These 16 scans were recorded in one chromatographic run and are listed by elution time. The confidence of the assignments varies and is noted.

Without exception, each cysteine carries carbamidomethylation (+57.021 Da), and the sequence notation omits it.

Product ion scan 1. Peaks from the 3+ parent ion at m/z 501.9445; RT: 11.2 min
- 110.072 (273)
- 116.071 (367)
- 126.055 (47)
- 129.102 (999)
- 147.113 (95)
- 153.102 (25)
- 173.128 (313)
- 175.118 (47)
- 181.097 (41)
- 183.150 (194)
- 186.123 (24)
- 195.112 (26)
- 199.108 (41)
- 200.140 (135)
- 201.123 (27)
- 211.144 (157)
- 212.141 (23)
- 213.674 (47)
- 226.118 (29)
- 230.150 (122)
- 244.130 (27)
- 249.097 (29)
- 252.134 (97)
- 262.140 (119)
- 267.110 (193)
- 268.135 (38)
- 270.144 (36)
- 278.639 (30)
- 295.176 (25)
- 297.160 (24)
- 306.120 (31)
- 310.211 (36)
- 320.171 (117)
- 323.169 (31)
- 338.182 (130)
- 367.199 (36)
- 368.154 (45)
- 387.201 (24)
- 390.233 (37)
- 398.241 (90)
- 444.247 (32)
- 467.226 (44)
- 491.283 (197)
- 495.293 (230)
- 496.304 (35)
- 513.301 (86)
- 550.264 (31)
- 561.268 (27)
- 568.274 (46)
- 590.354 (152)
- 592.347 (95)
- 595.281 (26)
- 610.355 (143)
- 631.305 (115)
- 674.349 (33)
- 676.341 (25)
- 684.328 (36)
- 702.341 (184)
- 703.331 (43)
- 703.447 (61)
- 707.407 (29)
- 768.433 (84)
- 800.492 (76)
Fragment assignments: 147.113 = y1 | 262.140 = y2 | 390.233 = y3 | 491.283 = y4 | 590.354 = y5 | 800.492 = y7 | 186.123 = b2 | 631.305 = b7 | 702.341 = b8 | 129.102 = y1-H2O | 244.130 = y2-H2O | 297.160 = b3-H2O | 278.639 = b6-H2O(2+) | 684.328 = b8-H2O | 674.349 = a8
Suggested sequence: KGETGTGAPLVTKDK with an M+2 precursor
Conf.: highly likely
Modifications: none; Explained intensity: 35%; Cleavages seen: 8 of 14

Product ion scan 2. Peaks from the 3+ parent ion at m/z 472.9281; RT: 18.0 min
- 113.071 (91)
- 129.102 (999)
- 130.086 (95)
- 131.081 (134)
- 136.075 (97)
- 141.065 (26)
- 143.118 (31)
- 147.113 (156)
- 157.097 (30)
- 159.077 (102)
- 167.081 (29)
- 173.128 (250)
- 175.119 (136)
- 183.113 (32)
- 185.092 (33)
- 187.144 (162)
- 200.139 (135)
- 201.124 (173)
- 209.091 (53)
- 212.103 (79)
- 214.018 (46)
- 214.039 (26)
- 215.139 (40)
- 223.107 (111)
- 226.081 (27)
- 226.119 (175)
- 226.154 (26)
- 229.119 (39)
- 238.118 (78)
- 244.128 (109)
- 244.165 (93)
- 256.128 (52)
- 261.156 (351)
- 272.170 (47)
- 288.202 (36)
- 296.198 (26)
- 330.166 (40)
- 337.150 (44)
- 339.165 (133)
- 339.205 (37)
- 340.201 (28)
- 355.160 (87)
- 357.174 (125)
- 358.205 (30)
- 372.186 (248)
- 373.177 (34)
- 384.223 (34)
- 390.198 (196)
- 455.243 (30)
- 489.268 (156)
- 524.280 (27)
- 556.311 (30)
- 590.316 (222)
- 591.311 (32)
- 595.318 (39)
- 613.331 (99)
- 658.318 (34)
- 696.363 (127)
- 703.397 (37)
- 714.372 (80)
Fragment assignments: none made
Suggested sequence: none found

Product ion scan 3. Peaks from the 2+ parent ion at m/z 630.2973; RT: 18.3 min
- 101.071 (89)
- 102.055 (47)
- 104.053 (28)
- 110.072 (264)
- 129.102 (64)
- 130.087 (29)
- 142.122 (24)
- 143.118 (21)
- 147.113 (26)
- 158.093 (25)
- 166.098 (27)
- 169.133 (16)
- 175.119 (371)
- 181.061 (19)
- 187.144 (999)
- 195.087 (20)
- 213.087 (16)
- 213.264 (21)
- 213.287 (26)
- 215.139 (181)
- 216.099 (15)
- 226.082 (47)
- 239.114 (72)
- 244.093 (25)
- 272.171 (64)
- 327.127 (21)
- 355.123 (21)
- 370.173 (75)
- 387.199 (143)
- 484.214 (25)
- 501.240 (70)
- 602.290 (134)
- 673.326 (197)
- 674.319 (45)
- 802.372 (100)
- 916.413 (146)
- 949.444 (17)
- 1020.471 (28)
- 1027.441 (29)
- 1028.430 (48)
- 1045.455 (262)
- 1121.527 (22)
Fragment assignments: none made
Suggested sequence: unknown

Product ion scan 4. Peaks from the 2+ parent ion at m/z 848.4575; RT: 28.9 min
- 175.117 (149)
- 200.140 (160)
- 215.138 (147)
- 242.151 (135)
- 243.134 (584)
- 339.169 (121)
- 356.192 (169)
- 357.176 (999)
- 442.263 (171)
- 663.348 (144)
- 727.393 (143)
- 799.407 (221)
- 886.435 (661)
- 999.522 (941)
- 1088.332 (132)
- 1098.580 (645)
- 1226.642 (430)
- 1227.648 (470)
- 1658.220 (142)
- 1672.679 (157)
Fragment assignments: 886.435 = y7 | 999.522 = y8 | 1098.580 = y9 | 1226.642 = y10 | 727.393 = y12(2+) | 243.134 = b2 | 357.176 = b3 | 339.169 = b3-H2O | 215.138 = a2 | 242.151 = internal-LQ | 356.192 = internal-NLQ | 1227.648 = y10+i
Suggested sequence: LENLQVLAH[Oxidation]RTEEK
Conf.: less likely

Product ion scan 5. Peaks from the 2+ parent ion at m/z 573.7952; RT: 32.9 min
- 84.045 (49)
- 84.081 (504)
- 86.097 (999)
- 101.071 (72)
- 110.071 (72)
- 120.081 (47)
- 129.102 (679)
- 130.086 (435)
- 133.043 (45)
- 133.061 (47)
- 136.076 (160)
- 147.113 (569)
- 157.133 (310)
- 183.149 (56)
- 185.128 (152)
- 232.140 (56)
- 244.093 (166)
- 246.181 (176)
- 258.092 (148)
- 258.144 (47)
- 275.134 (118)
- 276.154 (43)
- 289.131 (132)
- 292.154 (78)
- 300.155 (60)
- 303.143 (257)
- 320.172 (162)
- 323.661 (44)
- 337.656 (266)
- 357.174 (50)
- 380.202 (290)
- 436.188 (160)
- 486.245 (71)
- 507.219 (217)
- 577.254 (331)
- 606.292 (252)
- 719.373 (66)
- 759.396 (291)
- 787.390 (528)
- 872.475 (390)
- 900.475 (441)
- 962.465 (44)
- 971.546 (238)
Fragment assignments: none made
Suggested sequence: no confident match

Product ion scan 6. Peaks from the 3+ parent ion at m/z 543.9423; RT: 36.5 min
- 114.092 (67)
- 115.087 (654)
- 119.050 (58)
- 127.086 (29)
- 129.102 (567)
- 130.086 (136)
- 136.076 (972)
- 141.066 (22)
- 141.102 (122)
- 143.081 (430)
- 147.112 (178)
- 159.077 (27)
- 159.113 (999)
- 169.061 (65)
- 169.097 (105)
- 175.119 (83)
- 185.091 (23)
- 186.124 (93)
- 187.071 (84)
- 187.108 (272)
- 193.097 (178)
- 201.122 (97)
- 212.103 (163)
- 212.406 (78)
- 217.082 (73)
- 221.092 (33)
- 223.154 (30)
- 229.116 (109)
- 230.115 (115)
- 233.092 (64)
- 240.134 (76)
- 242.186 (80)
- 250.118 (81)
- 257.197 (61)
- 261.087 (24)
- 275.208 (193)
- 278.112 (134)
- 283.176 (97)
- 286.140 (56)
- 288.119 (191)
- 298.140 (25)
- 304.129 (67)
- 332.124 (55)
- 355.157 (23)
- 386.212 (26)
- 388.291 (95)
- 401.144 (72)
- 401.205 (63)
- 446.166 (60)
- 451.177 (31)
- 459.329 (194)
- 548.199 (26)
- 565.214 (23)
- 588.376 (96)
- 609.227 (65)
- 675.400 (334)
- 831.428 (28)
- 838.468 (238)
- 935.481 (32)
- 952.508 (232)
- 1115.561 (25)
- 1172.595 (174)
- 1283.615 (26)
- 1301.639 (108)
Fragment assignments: none made
Suggested sequence: no confident match

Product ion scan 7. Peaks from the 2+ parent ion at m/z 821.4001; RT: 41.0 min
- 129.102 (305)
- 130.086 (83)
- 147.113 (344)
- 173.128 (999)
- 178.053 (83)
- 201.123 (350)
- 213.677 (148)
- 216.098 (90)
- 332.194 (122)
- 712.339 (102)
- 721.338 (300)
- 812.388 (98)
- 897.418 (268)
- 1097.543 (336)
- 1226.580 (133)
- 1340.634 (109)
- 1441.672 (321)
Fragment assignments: 147.113 = y1 | 332.194 = y4 | 897.418 = y9 | 1097.543 = y11 | 1226.580 = y12 | 1340.634 = y13 | 1441.672 = y14 | 721.338 = y14(2+) | 201.123 = b2 | 129.102 = y1-H2O | 130.086 = y1-NH3 | 712.339 = y14-H2O(2+) | 173.128 = a2 | 812.388 = parent-H2O(2+) | 216.098 = internal-TN
Suggested sequence: TVTNETVTAEELGGAK and a sodium ion in place of a proton (+21.982 Da), position not fixed by the fragments
Conf.: about even

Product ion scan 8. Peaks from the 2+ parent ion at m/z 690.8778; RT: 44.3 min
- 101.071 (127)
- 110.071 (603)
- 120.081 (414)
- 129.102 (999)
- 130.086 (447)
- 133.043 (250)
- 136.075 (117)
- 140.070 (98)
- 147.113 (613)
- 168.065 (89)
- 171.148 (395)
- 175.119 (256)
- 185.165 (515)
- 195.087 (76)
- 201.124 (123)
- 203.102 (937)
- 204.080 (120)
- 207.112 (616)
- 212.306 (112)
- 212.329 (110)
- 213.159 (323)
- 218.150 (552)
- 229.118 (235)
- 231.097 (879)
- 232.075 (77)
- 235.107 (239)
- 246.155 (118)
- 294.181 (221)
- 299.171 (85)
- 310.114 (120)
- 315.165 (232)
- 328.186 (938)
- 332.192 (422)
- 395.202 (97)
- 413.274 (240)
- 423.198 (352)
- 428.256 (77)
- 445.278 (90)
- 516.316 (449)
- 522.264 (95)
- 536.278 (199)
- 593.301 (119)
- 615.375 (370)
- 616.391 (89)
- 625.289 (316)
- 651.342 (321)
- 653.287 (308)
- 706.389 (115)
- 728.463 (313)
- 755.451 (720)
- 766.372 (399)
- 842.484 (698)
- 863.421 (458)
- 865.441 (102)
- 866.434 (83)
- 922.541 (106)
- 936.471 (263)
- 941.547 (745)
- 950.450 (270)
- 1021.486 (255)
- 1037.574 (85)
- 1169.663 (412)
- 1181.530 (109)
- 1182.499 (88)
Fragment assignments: 147.113 = y1 | 218.150 = y2 | 332.192 = y3 | 445.278 = y4 | 516.316 = y5 | 615.375 = y6 | 728.463 = y7 | 922.541 = y9 | 1037.574 = y10 | 231.097 = b2 | 653.287 = b6 | 766.372 = b7 | 865.441 = b8 | 936.471 = b9 | 129.102 = y1-H2O | 130.086 = y1-NH3 | 201.124 = y2-NH3 | 315.165 = y3-NH3 | 203.102 = a2 | 625.289 = a6 | 299.171 = internal-ALN | 310.114 = internal-DGH | 423.198 = internal-LDGH | 110.071 = imm. H
Suggested sequence: TQ[Deamidated]LDGHLVALNAK
Conf.: almost certain
Modifications: deamidation on Q2; Explained intensity: 46%; Cleavages seen: 10 of 12

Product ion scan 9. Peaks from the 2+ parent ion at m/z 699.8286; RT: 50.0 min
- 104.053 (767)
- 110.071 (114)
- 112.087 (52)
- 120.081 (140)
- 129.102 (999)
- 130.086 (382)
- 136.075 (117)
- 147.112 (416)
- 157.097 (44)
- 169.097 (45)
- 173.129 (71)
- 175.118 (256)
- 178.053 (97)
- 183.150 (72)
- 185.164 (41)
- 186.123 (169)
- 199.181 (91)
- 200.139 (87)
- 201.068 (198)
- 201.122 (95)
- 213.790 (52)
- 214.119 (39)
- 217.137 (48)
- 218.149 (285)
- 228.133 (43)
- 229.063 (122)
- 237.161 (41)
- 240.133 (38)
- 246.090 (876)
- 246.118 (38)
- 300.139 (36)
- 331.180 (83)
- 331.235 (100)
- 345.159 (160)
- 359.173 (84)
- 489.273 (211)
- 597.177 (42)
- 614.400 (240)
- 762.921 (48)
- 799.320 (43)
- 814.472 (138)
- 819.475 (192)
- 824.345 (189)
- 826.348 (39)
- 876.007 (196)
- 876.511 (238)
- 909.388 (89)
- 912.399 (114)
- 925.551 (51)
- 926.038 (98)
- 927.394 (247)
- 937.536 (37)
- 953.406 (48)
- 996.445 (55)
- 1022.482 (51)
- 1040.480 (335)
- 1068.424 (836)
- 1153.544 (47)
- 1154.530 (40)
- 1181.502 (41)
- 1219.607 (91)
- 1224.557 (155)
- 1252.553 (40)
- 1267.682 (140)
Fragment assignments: 147.112 = y1 | 218.149 = y2 | 331.235 = y3 | 826.348 = y7 | 927.394 = y8 | 1040.480 = y9 | 246.090 = b3 | 359.173 = b4 | 824.345 = b8 | 953.406 = b9 | 1068.424 = b10 | 1181.502 = b11 | 1252.553 = b12 | 129.102 = y1-H2O | 130.086 = y1-NH3 | 200.139 = y2-H2O | 201.122 = y2-NH3 | 909.388 = y8-H2O | 1022.482 = y9-H2O | 331.180 = a4 | 1224.557 = a12 | 104.053 = imm. M
Suggested sequence: GGMILTNDEDIAK and a sodium ion in place of a proton (+21.982 Da), position not fixed by the fragments
Conf.: highly likely

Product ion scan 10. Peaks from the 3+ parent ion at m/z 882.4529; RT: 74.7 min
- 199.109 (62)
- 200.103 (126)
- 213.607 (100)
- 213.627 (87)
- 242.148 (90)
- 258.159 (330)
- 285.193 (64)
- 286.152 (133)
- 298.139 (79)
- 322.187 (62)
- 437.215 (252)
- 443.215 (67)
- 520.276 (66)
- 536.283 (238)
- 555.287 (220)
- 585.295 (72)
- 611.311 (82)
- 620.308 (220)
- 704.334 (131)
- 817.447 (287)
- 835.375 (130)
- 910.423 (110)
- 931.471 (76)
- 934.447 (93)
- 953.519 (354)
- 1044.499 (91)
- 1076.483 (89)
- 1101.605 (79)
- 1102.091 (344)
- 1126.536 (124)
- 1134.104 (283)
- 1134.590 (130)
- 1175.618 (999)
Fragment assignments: 322.187 = y2 | 817.447 = y7 | 1175.618 = y10 | 437.215 = b4 | 536.283 = b5 | 520.276 = b10(2+) | 620.308 = b12(2+) | 611.311 = b12-H2O(2+)
Suggested sequence: EAVHVPPTHAAEMVPFNPLVGEFR with an M+1 precursor
Conf.: highly likely
Modifications: none; Explained intensity: 39%; Cleavages seen: 7 of 23

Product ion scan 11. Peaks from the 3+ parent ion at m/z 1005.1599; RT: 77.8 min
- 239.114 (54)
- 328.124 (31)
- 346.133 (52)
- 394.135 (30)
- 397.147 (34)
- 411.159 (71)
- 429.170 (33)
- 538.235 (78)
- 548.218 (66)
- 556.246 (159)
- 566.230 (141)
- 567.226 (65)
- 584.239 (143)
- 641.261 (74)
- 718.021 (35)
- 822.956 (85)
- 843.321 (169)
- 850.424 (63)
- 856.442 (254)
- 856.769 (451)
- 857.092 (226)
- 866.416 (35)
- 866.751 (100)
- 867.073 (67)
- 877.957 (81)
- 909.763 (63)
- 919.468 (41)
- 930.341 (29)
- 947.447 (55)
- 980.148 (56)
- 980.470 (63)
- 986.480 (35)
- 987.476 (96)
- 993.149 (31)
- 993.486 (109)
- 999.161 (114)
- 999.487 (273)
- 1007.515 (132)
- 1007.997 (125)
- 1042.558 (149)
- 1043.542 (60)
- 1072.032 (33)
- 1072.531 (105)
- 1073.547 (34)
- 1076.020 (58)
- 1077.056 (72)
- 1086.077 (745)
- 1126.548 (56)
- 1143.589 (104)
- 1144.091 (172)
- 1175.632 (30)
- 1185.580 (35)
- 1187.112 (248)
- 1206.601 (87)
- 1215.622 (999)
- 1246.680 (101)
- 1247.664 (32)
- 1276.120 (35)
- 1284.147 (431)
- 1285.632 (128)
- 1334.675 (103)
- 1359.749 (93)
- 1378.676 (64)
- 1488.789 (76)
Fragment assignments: none made
Suggested sequence: no reliable match

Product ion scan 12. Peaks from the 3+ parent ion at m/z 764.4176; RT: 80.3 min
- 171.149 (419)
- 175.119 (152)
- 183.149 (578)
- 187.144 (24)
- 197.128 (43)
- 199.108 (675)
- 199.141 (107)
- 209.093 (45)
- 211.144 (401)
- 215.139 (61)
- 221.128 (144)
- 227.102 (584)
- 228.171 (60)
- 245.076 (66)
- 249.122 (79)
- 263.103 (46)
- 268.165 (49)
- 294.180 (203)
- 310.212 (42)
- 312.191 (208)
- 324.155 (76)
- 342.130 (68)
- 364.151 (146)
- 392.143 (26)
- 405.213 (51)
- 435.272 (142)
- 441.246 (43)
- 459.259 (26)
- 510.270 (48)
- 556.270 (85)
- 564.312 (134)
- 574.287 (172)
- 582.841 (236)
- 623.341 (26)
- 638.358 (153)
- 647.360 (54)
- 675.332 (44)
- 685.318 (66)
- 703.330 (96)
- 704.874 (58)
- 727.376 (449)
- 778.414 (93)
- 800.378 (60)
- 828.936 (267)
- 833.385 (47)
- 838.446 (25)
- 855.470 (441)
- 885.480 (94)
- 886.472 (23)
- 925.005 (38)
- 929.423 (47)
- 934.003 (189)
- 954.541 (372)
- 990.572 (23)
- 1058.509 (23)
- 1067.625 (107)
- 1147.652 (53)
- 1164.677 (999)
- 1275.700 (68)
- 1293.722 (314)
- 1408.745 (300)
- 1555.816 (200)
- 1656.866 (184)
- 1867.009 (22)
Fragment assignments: none made
Suggested sequence: not identified

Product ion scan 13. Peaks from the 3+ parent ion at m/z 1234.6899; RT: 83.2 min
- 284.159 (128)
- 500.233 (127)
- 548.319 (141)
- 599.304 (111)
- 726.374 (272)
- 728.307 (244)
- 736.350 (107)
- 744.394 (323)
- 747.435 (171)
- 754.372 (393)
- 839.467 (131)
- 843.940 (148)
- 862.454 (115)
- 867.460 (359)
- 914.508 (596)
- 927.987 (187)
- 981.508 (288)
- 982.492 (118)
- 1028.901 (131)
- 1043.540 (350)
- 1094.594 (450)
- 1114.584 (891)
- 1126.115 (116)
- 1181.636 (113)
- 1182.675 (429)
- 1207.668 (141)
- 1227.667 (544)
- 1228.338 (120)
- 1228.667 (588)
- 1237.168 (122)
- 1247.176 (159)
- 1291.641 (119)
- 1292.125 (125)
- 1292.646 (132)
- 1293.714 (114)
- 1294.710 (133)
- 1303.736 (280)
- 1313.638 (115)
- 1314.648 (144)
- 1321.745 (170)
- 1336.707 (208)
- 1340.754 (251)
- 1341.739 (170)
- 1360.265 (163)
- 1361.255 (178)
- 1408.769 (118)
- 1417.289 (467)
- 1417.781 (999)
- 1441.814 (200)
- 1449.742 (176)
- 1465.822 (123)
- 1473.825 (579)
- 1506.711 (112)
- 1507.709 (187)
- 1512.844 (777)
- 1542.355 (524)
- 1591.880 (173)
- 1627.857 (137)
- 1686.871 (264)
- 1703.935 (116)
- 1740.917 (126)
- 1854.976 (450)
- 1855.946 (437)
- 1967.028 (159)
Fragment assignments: 744.394 = y6 | 914.508 = y8 | 1043.540 = y9 | 1114.584 = y10 | 1227.667 = y11 | 1340.754 = y12 | 1441.814 = y13 | 1512.844 = y14 | 1627.857 = y15 | 1740.917 = y16 | 1967.028 = y18 | 1126.115 = y20(2+) | 1182.675 = y21(2+) | 1247.176 = y22(2+) | 1303.736 = y23(2+) | 1360.265 = y24(2+) | 1417.289 = y25(2+) | 1473.825 = y26(2+) | 1542.355 = y27(2+) | 1591.880 = y28(2+) | 754.372 = b7 | 867.460 = b8 | 981.508 = b9 | 1094.594 = b10 | 1207.668 = b11 | 1336.707 = b12 | 1237.168 = b22(2+) | 1293.714 = b23(2+) | 839.467 = y7-H2O | 862.454 = y16-NH3(2+) | 1294.710 = y23-H2O(2+) | 1408.769 = y25-NH3(2+) | 284.159 = b3-H2O | 500.233 = b5-H2O | 599.304 = b6-H2O | 736.350 = b7-H2O | 1228.667 = b22-NH3(2+) | 726.374 = a7 | 1228.338 = parent-NH3(3+) | 1417.781 = y25(2+)+i
Suggested sequence: LTSSEVHLNILEIRKPEIDATLIAEGIAQQLER with an M+2 precursor
Conf.: almost certain
Modifications: none; Explained intensity: 74%; Cleavages seen: 20 of 32

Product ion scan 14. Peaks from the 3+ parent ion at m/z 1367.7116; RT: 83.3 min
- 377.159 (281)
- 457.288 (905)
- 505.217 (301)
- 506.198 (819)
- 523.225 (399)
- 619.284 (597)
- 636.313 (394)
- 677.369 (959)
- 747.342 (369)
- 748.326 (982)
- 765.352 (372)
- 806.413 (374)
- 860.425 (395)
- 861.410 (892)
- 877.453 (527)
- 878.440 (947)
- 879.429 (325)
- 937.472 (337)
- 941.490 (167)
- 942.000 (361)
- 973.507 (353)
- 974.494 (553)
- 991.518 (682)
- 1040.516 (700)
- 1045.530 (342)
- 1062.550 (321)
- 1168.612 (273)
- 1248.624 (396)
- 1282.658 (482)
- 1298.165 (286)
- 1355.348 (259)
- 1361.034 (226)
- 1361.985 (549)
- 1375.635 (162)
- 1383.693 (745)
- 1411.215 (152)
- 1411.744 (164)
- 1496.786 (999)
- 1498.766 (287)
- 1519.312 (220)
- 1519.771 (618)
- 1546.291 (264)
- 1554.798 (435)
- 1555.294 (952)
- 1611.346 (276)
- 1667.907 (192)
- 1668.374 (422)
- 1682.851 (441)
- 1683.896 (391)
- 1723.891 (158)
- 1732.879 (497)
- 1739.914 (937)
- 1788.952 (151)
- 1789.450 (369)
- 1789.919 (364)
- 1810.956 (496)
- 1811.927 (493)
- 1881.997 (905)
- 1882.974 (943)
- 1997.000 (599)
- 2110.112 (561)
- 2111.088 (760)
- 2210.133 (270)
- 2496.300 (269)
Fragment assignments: 457.288 = y4 | 677.369 = y6 | 806.413 = y7 | 877.453 = y8 | 1040.516 = y9 | 1168.612 = y10 | 1282.658 = y11 | 1383.693 = y12 | 1496.786 = y13 | 1739.914 = y16 | 1810.956 = y17 | 1881.997 = y18 | 941.490 = y18(2+) | 1997.000 = y19 | 2110.112 = y20 | 2496.300 = y24 | 1248.624 = y24(2+) | 1298.165 = y25(2+) | 1411.744 = y27(2+) | 1519.771 = y29(2+) | 1555.294 = y30(2+) | 1668.374 = y32(2+) | 1732.879 = y33(2+) | 1789.450 = y34(2+) | 523.225 = b4 | 636.313 = b5 | 765.352 = b6 | 878.440 = b7 | 991.518 = b8 | 1062.550 = b9 | 1546.291 = y30-H2O(2+) | 1723.891 = y33-H2O(2+) | 377.159 = b3-NH3 | 505.217 = b4-H2O | 506.198 = b4-NH3 | 619.284 = b5-NH3 | 747.342 = b6-H2O | 748.326 = b6-NH3 | 860.425 = b7-H2O | 861.410 = b7-NH3 | 973.507 = b8-H2O | 974.494 = b8-NH3 | 1045.530 = b9-NH3 | 1375.635 = b12-NH3 | 937.472 = b17-H2O(2+)
Suggested sequence: QQHEIELIASENIVSQ[Deamidated]AVLDAAGSVLTNKYAEGYPGKR with an M+1 precursor
Conf.: about even
Other contenders: QQHEIELIASENIVSQAVLDAAGSVLTNKYAEGYPGKR with an M+2 precursor - about even; QQHEIELIASEN[Deamidated]IVSQAVLDAAGSVLTNKYAEGYPGKR with an M+1 precursor - less likely

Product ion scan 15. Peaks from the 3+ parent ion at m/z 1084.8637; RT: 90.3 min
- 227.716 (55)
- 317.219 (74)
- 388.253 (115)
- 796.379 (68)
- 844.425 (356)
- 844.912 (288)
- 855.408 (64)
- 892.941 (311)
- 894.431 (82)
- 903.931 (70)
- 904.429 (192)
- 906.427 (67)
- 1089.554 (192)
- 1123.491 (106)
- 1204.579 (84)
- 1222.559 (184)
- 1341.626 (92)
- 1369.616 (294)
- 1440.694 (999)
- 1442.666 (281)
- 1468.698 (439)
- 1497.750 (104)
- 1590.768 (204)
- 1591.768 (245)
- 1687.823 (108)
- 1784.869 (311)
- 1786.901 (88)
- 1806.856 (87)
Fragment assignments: 317.219 = y3 | 388.253 = y4 | 1089.554 = y11 | 1204.579 = y12 | 1590.768 = y16 | 1687.823 = y17 | 844.425 = y17(2+) | 1784.869 = y18 | 892.941 = y18(2+) | 1123.491 = b12 | 1222.559 = b13 | 1369.616 = b14 | 1468.698 = b15 | 1341.626 = a14 | 1440.694 = a15 | 1591.768 = y16+i
Suggested sequence: GAVDETGAEASIVFVPPPFAADAIMEAADAGIK and a sodium ion in place of a proton (+21.982 Da), position not fixed by the fragments
Conf.: about even

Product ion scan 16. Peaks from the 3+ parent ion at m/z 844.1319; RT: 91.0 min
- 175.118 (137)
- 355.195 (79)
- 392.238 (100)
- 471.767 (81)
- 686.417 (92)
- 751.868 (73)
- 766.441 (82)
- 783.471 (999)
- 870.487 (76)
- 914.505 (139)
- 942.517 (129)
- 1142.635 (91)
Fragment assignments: 175.118 = y1 | 686.417 = y6 | 783.471 = y7 | 392.238 = y7(2+) | 914.505 = y8 | 766.441 = y7-NH3 | 355.195 = internal-PEK
Suggested sequence: NAPEKLFVLDFLDLMPPTLVTR with an M+1 precursor
Conf.: about even

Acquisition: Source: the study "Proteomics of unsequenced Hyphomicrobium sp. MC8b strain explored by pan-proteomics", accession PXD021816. Taxonomy: Hyphomicrobium sp. MC8b. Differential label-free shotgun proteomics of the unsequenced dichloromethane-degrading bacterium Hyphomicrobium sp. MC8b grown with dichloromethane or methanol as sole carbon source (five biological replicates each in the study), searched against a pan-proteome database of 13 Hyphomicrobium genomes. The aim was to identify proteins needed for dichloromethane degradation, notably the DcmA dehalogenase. The proteins were cleaved with trypsin. MS used: Q Exactive HF.